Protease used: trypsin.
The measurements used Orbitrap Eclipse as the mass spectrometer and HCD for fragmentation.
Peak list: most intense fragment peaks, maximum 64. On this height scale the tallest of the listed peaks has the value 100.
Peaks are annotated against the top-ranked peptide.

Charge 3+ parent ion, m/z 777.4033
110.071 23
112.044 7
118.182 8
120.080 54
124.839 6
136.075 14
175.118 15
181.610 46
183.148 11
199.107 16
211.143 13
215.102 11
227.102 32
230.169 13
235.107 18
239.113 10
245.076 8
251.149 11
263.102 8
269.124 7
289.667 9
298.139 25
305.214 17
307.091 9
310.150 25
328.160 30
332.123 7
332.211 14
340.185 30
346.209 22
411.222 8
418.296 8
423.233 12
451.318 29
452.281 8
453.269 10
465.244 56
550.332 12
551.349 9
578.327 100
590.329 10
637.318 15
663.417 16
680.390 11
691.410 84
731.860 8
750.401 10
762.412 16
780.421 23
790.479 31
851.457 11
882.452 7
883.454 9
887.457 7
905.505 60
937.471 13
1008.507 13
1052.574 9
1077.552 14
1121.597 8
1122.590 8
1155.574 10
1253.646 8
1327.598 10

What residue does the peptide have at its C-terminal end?
A = alanine.

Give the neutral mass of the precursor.
2329.188 Da = 3 × (m/z − 1.00728).

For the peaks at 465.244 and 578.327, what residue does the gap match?
For a gap of 113.083, the match is leucine or isoleucine (L/I), with residue mass 113.084.

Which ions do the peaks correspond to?
y(3) +HTA at 328.160, y(7) at 780.421, y(8) +A at 851.457, y(10) +PE at 1077.552, b(1) +[+304.2071]-C[+57.0215] at 465.244, b(2) +L at 578.327, b(3) +I at 691.410, b(4) +V at 790.479, b(5) +D at 905.505, b(6) +F at 1052.574, b(8) +SN at 1253.646, y(3)-H2O at 310.150, y(4)-H2O at 423.233, y(7)-H2O at 762.412, b(7)-H2O at 1121.597, a(2) at 550.332, a(3) at 663.417, PL-CO internal at 183.148, PE-CO internal at 199.107, PL internal at 211.143, VD internal at 215.102, PE internal at 227.102, FS internal at 235.107, HT internal at 239.113, IH internal at 251.149, DF internal at 263.102, PEA internal at 298.139, PLE internal at 340.185, EAPL internal at 411.222, PLEI internal at 453.269, PLEIH internal at 590.329, PEAPLE internal at 637.318, immonium H at 110.071, immonium F at 120.080, tag ion at 305.214, b(7)-H2O 13C at 1122.590

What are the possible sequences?
[+304.2071]-C[+57.0215]LIVDFSNPEAPLEIHTA
Confidence: firm, 99%
Could also be: none in contention

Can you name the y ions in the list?
y3, y7, y8 and y10.

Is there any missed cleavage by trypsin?
No, none.

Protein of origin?
Ubiquitin-like modifier-activating enzyme 6 (UBA6, A0AVT1), residues 311 to 328.

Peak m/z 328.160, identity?
The peak at m/z 328.160 belongs to y(3), i.e. the last 3 residues (HTA), charge 1+.